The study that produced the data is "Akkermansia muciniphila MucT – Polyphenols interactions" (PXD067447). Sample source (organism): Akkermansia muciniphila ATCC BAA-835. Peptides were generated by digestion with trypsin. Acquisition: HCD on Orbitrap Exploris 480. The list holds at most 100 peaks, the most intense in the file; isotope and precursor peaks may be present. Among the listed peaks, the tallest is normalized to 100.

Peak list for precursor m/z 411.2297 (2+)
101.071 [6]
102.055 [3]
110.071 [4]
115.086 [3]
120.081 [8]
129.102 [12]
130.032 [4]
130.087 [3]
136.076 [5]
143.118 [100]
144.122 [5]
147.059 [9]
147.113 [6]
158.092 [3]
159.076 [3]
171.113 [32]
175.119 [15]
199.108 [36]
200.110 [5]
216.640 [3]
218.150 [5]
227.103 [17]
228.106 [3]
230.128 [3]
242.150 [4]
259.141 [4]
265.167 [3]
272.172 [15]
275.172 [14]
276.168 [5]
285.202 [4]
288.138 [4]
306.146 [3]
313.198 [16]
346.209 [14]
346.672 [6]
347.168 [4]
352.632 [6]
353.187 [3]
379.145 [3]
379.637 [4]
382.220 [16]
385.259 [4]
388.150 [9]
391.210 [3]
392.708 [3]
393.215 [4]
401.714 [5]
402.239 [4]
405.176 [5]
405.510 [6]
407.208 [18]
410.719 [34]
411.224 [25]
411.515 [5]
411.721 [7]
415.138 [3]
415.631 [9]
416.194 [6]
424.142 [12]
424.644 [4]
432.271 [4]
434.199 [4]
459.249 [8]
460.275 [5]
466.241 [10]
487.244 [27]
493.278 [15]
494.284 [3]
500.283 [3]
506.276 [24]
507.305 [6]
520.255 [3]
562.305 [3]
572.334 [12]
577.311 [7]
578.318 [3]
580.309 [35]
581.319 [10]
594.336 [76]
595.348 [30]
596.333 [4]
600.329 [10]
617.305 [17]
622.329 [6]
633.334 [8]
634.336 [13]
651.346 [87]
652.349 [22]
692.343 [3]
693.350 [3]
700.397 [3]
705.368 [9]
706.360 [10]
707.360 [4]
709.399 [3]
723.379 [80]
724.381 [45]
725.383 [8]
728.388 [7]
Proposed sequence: GLASFAGAK
Assignment confidence: 99%
Error: +0.7 ppm; Bond coverage: 7 of 8; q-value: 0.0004; Organism: Akkermansia muciniphila; Measured neutral mass: 820.445 Da
Identified fragments: a2 = 143.118; y7 = 651.346; y6 = 580.309; b2 = 171.113; y7 iso1 = 652.349; y5 = 493.278; y4 = 346.209; y3 = 275.172; y1-H2O = 129.102; y7-H2O = 633.334; immonium F = 120.081; y1 = 147.113; y2 = 218.150; a2 iso1 = 144.122; b3 = 242.150; y5 iso1 = 494.284; internal ASF = 306.146; y1-NH3 = 130.087